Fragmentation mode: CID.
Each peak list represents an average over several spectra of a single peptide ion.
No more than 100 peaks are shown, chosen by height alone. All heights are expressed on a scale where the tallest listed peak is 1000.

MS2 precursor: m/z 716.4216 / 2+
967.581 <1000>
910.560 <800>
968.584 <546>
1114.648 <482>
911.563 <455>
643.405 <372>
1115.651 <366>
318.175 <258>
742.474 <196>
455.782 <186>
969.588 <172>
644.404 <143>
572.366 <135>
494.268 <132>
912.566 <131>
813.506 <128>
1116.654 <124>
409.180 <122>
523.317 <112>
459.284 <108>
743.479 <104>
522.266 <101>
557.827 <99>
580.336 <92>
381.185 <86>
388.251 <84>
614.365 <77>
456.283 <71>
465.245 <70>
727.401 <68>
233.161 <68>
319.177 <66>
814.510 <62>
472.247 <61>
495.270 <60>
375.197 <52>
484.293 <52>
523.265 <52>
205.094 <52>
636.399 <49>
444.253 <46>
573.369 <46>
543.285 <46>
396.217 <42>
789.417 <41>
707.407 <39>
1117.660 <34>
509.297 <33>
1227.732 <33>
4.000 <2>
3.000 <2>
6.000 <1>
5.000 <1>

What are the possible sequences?
GFIFGPAVALAIGAK
How sure: 0.99
Runners-up: -

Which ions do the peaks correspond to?
205.094  b2
318.175  b3
319.177  b3 13C
388.251  y4
455.782  y10^2
456.283  y10^2 13C
459.284  y5
465.245  b4
484.293  y11^2
494.268  a5
495.270  a5 13C
522.266  b5
523.265  b5 13C
523.317  PAVALA internal
557.827  y12^2
572.366  y6
573.369  y6 13C
614.365  y13^2
643.405  y7
644.404  y7 13C
707.407  prec-18^2
742.474  y8
743.479  y8 13C
789.417  b8
813.506  y9
814.510  y9 13C
910.560  y10
911.563  y10 13C
912.566  y10 13C2
967.581  y11
968.584  y11 13C
969.588  y11 13C2
1114.648  y12
1115.651  y12 13C
1116.654  y12 13C2
1117.660  y12 13C3
1227.732  y13

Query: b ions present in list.
b2, b3, b4, b5 and b8.

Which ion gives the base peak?
The ion y11 gives the peak at m/z 967.581; it corresponds to the last 11 residues (GPAVALAIGAK), charge 1+.

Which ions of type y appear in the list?
y4, y5, y6, y7, y8, y9, y10, y11, y12 and y13.